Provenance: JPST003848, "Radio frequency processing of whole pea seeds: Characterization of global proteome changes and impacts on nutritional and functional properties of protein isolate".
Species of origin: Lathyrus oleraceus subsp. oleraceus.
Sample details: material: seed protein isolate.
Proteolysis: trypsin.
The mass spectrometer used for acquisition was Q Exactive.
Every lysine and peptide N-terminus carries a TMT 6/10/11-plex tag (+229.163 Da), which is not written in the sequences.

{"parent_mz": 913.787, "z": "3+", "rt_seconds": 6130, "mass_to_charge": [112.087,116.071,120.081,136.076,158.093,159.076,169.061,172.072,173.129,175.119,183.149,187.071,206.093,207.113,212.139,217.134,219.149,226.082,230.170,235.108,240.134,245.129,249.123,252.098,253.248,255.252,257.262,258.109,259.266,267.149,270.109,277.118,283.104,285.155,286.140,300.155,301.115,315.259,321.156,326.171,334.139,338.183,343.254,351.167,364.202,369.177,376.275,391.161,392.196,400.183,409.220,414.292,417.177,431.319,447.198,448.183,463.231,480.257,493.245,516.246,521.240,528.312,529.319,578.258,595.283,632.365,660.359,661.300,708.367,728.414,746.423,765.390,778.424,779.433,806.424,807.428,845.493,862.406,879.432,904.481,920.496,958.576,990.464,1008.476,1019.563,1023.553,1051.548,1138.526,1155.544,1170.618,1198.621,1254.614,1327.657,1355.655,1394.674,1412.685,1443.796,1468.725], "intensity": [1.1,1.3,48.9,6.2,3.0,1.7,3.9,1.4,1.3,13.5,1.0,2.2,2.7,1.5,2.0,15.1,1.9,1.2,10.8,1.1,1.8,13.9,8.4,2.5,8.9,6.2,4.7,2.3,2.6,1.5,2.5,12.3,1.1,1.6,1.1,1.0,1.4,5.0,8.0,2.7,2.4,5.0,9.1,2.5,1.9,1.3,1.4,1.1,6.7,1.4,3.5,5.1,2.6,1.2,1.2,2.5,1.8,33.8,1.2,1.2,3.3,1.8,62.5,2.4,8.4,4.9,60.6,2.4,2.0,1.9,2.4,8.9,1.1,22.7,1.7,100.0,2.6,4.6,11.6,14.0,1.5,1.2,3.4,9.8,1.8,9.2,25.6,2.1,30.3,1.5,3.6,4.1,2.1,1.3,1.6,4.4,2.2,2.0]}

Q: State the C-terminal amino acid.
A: The residue is arginine (R).

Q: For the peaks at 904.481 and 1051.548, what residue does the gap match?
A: The peaks are 147.067 apart, matching phenylalanine (F) with residue mass 147.068.

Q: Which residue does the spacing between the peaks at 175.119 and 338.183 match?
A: The spacing of 163.064 matches tyrosine (Y), whose residue mass is 163.063.

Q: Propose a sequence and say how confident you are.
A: IADMFPFFEGTVFENGIDAAYR - 99%

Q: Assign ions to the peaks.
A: immonium R-NH3 = 112.09, immonium F = 120.08, immonium Y = 136.08, y_1-NH3 = 158.09, internal-GT = 159.08, internal-NG = 172.07, y_1 = 175.12, internal-AD = 187.07, internal-AY-CO = 207.11, internal-FP-CO = 217.13, whole tag = 230.17, internal-AY = 235.11, internal-FP = 245.13, internal-FE-CO = 249.12, internal-DAA = 258.11, internal-FE = 277.12, internal-ENG-H2O = 283.10, internal-NGI = 285.16, internal-GID = 286.14, internal-IDA = 300.16, internal-ENG = 301.12, a_1 = 315.26, y_2-NH3 = 321.16, internal-FEG = 334.14, y_2 = 338.18, b_1 = 343.25, internal-FEN = 391.16, y_3-NH3 = 392.20, internal-NGID = 400.18, y_3 = 409.22, b_2 = 414.29, internal-FENG = 448.18, y_4-NH3 = 463.23, y_4 = 480.26, internal-PFFE = 521.24, b_3 = 529.32, y_5-NH3 = 578.26, y_5 = 595.28, a_4 = 632.37, b_4 = 660.36, y_6 = 708.37, y_7 = 765.39, a_5 = 779.43, b_5 = 807.43, y_8-NH3 = 862.41, y_8 = 879.43, b_6 = 904.48, y_9-H2O = 990.46, y_9 = 1008.48, a_7 = 1023.55, b_7 = 1051.55, y_10-NH3 = 1138.53, y_10 = 1155.54, a_8 = 1170.62, b_8 = 1198.62, y_11 = 1254.61, b_9 = 1327.66, y_12 = 1355.66, y_13-H2O = 1394.67, y_13 = 1412.69

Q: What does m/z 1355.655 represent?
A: m/z: 1355.655 | Ion: y_12 | Description: the last 12 residues (TVFENGIDAAYR), charge 1+

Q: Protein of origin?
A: Albumin-2 (P08688, Pisum sativum), residues 105 to 126; number of other genes with the same peptide: 1.

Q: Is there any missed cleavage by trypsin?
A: None were missed.

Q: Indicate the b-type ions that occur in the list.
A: b1, b2, b3, b4, b5, b6, b7, b8 and b9.